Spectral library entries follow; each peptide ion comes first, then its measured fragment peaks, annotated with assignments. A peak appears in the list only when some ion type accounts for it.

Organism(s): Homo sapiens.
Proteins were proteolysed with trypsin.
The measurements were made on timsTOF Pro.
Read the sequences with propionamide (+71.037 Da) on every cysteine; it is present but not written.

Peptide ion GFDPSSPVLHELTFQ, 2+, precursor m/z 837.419
677.8545|100 [y12(2+)] / 1084.5890|39 [y9+i] / 1083.5801|34 [y9] / 591.2422|30 [b6] / 774.3770|27 [y6] / 294.1454|25 [y2] / 668.8499|19 [y12-H2O(2+)] / 1380.6847|18 [b13] /
573.2352|17 [b6-H2O] / 1354.7010|17 [y12] / 1170.6091|15 [y10] / 1280.6311|13 [b12+i] / 395.1938|13 [y3] / 828.9084|12 [precursor-NH3(2+)] / 689.3976|12 [int(PVLHEL)] / 887.4583|11 [y7] /
764.3777|11 [b14(2+)] / 828.4006|10 [precursor-H2O(2+)] / 277.1205|10 [y2-NH3] / 735.3727|10 [y13(2+)] / 1279.6298|10 [b12] / 787.3633|8 [b8] / 1257.6436|8 [y11]
Certainty: confident, 99%